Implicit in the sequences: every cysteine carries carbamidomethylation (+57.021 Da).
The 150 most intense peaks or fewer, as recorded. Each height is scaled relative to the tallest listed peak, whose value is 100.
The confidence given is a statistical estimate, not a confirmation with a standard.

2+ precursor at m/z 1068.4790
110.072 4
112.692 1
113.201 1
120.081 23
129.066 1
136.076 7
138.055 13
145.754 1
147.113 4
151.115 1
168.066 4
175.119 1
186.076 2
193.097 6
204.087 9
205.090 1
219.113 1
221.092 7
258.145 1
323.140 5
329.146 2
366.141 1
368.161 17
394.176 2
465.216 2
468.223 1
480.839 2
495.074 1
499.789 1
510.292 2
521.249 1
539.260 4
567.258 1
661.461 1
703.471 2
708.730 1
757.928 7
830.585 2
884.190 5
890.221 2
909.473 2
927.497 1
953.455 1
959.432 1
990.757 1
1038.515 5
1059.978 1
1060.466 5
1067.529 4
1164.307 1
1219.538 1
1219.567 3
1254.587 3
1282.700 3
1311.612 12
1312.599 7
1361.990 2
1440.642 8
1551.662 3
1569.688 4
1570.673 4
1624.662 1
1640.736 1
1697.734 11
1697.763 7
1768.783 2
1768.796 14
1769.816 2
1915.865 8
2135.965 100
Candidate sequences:
1) GYFAGAEEGSEEYNSRLEK (99%)
Formula: C92H134N24O35
Precursor error: -0.4 ppm
Share of listed intensity explained: 39%
Bond coverage: 11 of 18
Species: Trypanosoma brucei
Measured neutral mass: 2134.943 Da
Ion assignments:
immonium F 120.081
b3 368.161
y16 1768.796
y11 1311.612
y17 1915.865
y12 1440.642
b2 221.092
y15 1697.763
immonium Y 136.076
a2 193.097
y8 1038.515
y13 1569.688
a6 539.260
y1 147.113
y13-H2O 1551.662
y10 1254.587
internal-AGAE 329.146
y7 909.473
precursor-NH3^2 1059.978
y14 1640.736
internal-YNSR 521.249
b6 567.258
y2-H2O 258.145

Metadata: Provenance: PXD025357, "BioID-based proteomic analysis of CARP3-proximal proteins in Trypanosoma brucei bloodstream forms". The sample derives from Trypanosoma brucei. The protease used was trypsin. MS instrument: Q Exactive. These are deconvoluted peaks, so an ion of higher charge, the precursor included, can appear at its 1+ m/z.